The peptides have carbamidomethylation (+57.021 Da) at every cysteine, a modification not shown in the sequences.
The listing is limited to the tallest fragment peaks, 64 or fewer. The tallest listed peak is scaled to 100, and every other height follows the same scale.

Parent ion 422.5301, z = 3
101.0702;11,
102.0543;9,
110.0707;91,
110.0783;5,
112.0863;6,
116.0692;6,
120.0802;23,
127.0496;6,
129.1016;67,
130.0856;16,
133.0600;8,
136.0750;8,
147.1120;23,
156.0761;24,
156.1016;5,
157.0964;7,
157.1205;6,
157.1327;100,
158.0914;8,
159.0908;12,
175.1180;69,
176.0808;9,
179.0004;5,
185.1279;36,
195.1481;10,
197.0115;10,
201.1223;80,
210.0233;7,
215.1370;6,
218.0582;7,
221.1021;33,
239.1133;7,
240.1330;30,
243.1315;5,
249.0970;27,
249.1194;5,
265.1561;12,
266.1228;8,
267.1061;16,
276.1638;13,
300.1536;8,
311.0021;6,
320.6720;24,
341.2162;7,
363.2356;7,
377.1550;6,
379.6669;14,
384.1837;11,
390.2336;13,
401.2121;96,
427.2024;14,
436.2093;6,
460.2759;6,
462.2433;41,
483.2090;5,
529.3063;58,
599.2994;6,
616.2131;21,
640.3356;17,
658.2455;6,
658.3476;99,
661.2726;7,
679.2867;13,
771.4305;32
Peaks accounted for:
y1 +R: 175.1180
y2 +T: 276.1638
y3 +W: 462.2433
y4 +H: 599.2994
y4(2+): 300.1536
y7(2+) +SAN: 436.2093
b2 +EH: 267.1061
y1-17: 158.0914
y6-17(2+): 384.1837
y7-18(2+): 427.2024
b2-18: 249.0970
b3-18: 377.1550
a1: 102.0543
a2: 239.1133
immonium Q: 101.0702
immonium H: 110.0707
immonium R-17: 112.0863
immonium W: 159.0908
Rank 1: EHQSANHWTR, probability 99%
Mods: none | Molecular formula: C53H76N20O17 | Calculated monoisotopic mass: 1264.5697 Da | Precursor error: -1.0 ppm | Cleavages seen: 6 of 9 | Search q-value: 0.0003 | Source protein: Cingulin (Cgn, P59242) | Protein positions: 222-231 | Species: Mus musculus | Observed mass: 1264.568 Da

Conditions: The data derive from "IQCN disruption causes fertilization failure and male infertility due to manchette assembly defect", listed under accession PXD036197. Material from Mus musculus was analysed. Sample conditions: strain: C57BL/6J; material: testis; time: 8 weeks of age; extract: calmodulin immunoprecipitation eluate. Peptides were produced with trypsin as the protease. Spectra were acquired on Q Exactive HF. Note that fragments of known charge are reported as if singly charged.